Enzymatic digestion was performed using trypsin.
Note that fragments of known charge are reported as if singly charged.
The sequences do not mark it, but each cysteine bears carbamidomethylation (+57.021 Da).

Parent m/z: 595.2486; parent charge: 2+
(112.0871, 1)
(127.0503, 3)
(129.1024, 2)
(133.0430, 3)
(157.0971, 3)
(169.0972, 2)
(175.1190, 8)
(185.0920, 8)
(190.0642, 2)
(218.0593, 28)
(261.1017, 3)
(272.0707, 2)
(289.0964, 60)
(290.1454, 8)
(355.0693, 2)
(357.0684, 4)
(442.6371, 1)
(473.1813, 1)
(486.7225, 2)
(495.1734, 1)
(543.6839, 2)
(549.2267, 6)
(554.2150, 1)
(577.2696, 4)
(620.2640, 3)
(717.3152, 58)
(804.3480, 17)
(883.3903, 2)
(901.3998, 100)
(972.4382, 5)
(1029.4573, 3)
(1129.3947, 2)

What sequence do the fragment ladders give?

For precursor m/z 595.2486 and charge 2+: neutral mass 1188.483 Da.

y ions: C-terminus first, starting mass water plus a proton (19.018):
y1 175.1190: +156.1012 = R
y2 290.1454: +115.0264 = D
y ion 549.2267: +259.0813 = tentatively C(+57.02) + V, or M + Q, order unknown
y ion 620.2640: +71.0373 = A
y ion 717.3152: +97.0512 = P
y ion 804.3480: +87.0328 = S
y ion 901.3998: +97.0518 = P
y ion 972.4382: +71.0384 = A
y ion 1029.4573: +57.0191 = G
From the last y ion to the intact peptide (MH+): 160.03 = C(+57.02)

b fragments, read from the N-terminus, starting with one proton (1.007):
b2 218.0593: +217.0520 = tentatively C(+57.02) + G, order unknown
b3 289.0964: +71.0371 = A
b5 473.1813: +184.0849 = tentatively P + S, order unknown

That gives CGAPSPA{259.0813}DR; these steps do not settle the rest.

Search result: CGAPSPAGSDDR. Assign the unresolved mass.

259.0813 = GSD (calculated 259.080)
Calculated mass 1188.483 Da; observed 1188.483 Da.

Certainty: 0.99
Annotation:
- y9, 901.3998
- b3, 289.0964
- y7, 717.3152
- b2, 218.0593
- y8, 804.3480
- y1, 175.1190
- y2, 290.1454
- PS internal, 185.0920
- y5, 549.2267
- y10, 972.4382
- a3, 261.1017
- PS-CO internal, 157.0971
- a1, 133.0430
- y11, 1029.4573
- y6, 620.2640
- y9-H2O, 883.3903
- a2, 190.0642
- AP internal, 169.0972
- y10++, 486.7225
- b5, 473.1813
- imm. R-NH3, 112.0871